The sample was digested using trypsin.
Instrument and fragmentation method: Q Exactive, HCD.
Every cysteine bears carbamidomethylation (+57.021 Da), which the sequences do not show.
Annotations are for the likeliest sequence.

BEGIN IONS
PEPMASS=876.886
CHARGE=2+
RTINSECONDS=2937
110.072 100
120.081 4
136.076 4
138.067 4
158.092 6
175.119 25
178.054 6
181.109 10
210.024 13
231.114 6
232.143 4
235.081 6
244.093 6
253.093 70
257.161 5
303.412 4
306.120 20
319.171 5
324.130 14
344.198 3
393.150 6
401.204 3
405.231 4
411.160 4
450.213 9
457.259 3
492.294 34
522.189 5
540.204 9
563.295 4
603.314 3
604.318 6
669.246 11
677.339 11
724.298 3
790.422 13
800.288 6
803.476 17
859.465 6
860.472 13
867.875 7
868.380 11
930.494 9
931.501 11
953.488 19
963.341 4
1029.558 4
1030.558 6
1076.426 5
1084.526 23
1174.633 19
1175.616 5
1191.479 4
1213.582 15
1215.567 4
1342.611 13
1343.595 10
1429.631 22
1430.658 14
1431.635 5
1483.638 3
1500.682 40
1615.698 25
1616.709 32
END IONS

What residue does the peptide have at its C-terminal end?
Arginine, R.

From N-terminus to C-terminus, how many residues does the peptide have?
Residue count: 15.

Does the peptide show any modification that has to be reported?
Modifications to report: none.

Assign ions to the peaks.
175.119 → y1
232.143 → y2
319.171 → y3
450.213 → y4
563.295 → y5
677.339 → y6
790.422 → y7
953.488 → y8
1084.526 → y9
1213.582 → y10
1342.611 → y11
1429.631 → y12
1500.682 → y13
1615.698 → y14
253.093 → b2
324.130 → b3
411.160 → b4
540.204 → b5
669.246 → b6
800.288 → b7
963.341 → b8
1076.426 → b9
158.092 → y1-17
1483.638 → y13-17
235.081 → b2-18
306.120 → b3-18
393.150 → b4-18
522.189 → b5-18
867.875 → prec-18(2+)
868.380 → prec-17(2+)
110.072 → immonium H
136.076 → immonium Y
1616.709 → y14 isotope

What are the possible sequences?
HDASEEMYLNIMSGR
How sure: firm, 99%